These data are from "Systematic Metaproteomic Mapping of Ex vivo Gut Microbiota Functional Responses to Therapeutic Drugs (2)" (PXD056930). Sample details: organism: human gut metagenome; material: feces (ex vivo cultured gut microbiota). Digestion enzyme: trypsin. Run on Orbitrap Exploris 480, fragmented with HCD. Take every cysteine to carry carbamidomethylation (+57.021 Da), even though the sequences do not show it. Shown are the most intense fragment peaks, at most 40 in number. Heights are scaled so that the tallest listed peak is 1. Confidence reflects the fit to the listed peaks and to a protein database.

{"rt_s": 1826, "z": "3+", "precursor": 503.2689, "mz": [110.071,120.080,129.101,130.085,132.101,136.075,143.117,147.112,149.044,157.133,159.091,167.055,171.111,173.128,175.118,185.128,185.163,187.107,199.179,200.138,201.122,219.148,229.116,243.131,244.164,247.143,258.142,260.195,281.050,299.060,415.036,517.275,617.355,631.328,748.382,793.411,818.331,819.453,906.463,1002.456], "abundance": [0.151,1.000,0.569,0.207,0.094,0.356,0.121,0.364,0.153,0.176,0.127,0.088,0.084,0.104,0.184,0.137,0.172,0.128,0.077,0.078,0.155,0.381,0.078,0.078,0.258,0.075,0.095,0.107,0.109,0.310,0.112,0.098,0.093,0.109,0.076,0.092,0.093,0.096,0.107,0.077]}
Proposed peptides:
- FVIDADHEHIAIK (0.80)
Measured neutral mass: 1506.785 Da
Peak annotations: 120.080 immonium F | 129.101 y(1)-H2O+ | 219.148 a(2)+ | 147.112 y(1)+ | 130.085 y(1)-NH3+ | 110.071 immonium H | 631.328 y(11)++ | 260.195 y(2)+ | 517.275 y(9)++ | 247.143 b(2)+